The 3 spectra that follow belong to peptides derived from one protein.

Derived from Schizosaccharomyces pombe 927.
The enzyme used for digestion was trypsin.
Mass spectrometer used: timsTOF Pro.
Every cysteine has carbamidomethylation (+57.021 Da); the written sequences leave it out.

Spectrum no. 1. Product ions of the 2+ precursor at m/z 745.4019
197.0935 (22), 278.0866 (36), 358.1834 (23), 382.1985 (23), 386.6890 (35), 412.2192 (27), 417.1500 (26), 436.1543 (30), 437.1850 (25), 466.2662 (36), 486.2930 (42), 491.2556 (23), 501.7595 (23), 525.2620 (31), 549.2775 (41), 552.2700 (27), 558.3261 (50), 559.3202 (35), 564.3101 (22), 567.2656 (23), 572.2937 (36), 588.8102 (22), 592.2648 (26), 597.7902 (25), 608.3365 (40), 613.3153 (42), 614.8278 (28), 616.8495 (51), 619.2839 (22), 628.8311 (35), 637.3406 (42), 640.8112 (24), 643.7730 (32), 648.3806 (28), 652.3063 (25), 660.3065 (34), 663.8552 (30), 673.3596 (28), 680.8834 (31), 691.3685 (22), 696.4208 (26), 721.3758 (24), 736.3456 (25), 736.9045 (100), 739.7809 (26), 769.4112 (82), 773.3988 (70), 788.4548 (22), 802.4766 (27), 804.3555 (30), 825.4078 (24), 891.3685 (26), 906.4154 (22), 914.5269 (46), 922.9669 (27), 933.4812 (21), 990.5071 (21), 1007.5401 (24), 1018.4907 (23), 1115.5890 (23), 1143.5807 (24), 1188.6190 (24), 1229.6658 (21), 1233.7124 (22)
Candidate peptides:
1. EQLLERYPNLSK (confidence 98%)
Ion assignments:
mz,ion
558.3261,y5
721.3758,y6
616.8495,y10++
680.8834,y11++
613.3153,b5
769.4112,b6
1143.5807,b9
572.2937,b9++
628.8311,b10++
608.3365,y10-NH3++
466.2662,b4-H2O
736.9045,parent-NH3++
412.2192,internal-PNLS

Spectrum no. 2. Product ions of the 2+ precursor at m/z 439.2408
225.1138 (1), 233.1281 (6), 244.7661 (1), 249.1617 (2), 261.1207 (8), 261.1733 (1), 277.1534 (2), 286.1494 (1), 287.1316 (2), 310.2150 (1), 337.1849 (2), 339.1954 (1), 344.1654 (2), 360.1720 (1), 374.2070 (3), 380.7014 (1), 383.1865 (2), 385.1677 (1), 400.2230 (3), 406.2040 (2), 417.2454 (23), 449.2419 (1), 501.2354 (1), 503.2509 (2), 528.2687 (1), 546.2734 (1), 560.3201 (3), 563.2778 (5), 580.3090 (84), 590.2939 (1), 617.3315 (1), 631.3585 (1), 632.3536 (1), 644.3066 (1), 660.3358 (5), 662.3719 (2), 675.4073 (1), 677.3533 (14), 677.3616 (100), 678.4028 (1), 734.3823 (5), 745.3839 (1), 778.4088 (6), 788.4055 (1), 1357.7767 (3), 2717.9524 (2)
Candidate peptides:
1. VTPYLER (confidence 99%)
Ion assignments:
mz,ion
417.2454,y3
580.3090,y4
677.3616,y5
778.4088,y6
286.1494,y2-H2O
287.1316,y2-NH3
400.2230,y3-NH3
563.2778,y4-NH3
660.3358,y5-NH3
380.7014,y6-H2O++
249.1617,internal-YL-CO
277.1534,internal-YL
374.2070,internal-PYL
503.2509,internal-PYLE

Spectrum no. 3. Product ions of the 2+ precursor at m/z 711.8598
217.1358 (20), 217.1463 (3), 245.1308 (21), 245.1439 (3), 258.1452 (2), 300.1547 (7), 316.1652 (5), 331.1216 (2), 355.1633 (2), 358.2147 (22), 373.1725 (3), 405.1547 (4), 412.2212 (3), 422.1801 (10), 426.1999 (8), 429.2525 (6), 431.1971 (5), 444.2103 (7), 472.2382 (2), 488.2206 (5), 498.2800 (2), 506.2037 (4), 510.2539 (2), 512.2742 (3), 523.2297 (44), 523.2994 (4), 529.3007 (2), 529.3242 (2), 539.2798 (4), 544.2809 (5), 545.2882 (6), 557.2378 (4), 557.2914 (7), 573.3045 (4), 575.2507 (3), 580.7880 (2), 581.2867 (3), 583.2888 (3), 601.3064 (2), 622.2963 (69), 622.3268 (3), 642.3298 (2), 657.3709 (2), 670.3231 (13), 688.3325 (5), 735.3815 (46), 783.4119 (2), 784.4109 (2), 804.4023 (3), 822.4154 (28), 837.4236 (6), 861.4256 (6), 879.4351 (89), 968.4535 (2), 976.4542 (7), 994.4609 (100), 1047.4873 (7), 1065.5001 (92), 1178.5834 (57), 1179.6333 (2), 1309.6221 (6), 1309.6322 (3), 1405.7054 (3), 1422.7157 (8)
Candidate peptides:
1. IMLADGSIVTCSR (confidence 99%)
Ion assignments:
mz,ion
422.1801,y3
523.2297,y4
622.2963,y5
735.3815,y6
822.4154,y7
879.4351,y8
994.4609,y9
1065.5001,y10
1178.5834,y11
1309.6221,y12
245.1308,b2
358.2147,b3
429.2525,b4
544.2809,b5
601.3064,b6
688.3325,b7
405.1547,y3-NH3
506.2037,y4-NH3
804.4023,y7-H2O
861.4256,y8-H2O
976.4542,y9-H2O
1047.4873,y10-H2O
580.7880,y11-H2O++
581.2867,y11-NH3++
583.2888,b6-H2O
670.3231,b7-H2O
783.4119,b8-H2O
217.1358,a2
573.3045,a6
1422.7157,parent
258.1452,internal-GSI
300.1547,internal-LAD
331.1216,internal-ADGS
373.1725,internal-DGSI
431.1971,internal-MLAD

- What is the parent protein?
  D-arabinono-1,4-lactone oxidase (alo1, Q9HDX8).

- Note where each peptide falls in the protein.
  IMLADGSIVTCSR (152-164), VTPYLER (280-286), EQLLERYPNLSK (426-437).

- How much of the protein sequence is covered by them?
  7% of the protein: 32 of 461 residues.